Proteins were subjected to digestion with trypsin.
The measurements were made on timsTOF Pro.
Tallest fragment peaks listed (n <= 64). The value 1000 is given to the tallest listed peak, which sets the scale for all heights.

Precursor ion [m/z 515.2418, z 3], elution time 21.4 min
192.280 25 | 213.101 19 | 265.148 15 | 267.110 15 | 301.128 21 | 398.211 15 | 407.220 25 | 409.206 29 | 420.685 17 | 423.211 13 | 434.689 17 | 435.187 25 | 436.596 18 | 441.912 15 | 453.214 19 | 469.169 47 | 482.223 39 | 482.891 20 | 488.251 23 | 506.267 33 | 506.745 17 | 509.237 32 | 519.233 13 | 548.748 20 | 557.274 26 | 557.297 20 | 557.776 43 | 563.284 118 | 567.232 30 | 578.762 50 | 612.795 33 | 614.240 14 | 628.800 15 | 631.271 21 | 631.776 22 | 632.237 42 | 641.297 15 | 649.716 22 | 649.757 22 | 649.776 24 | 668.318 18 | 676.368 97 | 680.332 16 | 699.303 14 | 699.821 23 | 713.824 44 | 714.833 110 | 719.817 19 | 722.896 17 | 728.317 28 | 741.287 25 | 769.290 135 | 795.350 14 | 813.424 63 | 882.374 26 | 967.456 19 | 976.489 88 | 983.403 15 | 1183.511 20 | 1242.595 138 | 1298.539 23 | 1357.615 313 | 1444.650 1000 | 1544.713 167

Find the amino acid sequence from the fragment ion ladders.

Neutral mass 1542.704 Da (precursor m/z 515.2418, 3+).

Stepping through the y ions from the C-terminus, beginning from water plus a proton (19.018):
y 409.206: +390.188 = an unassigned stretch
y 506.267: +97.061 = P
y 563.284: +57.017 = G
y 676.368: +113.084 = L/I
y 813.424: +137.056 = H
y 976.489: +163.065 = Y
y 1242.595: +266.106 = a gap (could be E + H, in either order)
y 1357.615: +115.020 = D
y 1444.650: +87.035 = S
Beyond the last y ion, up to the whole peptide (MH+): 99.06 = V

That gives VSD[266.106 Da]YHLGP[390.188 Da]; these steps do not settle the rest. I and L are not distinguished.

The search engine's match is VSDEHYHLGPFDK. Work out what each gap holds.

266.106: EH, 266.102 by calculation
390.188: FDK, 390.190 by calculation
Its calculated mass is 1542.710 Da, and the precursor gives 1542.704.

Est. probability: 0.99
Peaks accounted for:
ion	m/z
int EH	267.110
int HY	301.128
y7-H2O^2	398.211
y7^2	407.220
y3	409.206
b7^2	434.689
y11^3	453.214
int SDEH	469.169
b8-H2O^2	482.223
y4-H2O	488.251
y4	506.267
precursor-H2O^3	509.237
y9^2	557.274
y5	563.284
int EHYH	567.232
y10-H2O^2	612.795
y6	676.368
b12^2	699.303
y12-H2O^2	713.824
y7	813.424
y8	976.489
y10	1242.595
y11	1357.615
y12	1444.650